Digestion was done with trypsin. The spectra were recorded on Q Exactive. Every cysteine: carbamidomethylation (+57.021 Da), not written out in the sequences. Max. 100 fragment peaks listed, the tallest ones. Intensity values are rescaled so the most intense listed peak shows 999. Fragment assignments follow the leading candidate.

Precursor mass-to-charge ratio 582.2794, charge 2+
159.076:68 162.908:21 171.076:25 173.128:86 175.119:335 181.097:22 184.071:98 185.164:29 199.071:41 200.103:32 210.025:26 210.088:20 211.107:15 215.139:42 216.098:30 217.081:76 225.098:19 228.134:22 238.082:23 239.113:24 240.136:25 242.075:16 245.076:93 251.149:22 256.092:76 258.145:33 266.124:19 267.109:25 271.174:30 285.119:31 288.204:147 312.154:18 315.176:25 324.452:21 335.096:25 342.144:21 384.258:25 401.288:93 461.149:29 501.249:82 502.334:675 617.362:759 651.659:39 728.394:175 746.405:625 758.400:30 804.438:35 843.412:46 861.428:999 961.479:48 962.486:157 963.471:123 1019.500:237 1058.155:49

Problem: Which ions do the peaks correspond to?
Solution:
* 175.12 = y1
* 288.20 = y2
* 401.29 = y3
* 502.33 = y4
* 617.36 = y5
* 746.41 = y6
* 861.43 = y7
* 962.49 = y8
* 1019.50 = y9
* 271.17 = y2-NH3
* 384.26 = y3-NH3
* 728.39 = y6-H2O
* 843.41 = y7-H2O
* 501.25 = y9-H2O 2+
* 184.07 = b3-H2O
* 285.12 = b4-H2O
* 159.08 = int GT
* 199.07 = int TD-H2O
* 215.14 = int TL
* 217.08 = int TD
* 245.08 = int DE
* 461.15 = int TDED

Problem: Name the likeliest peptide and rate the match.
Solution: GSGTDEDTLIR
Posterior probability: 0.99
Not ruled out: nothing close

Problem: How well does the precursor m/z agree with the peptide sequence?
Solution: The error is -2.0 ppm relative to the theoretical m/z of 582.2806.

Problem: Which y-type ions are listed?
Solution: y1, y2, y3, y4, y5, y6, y7, y8 and y9.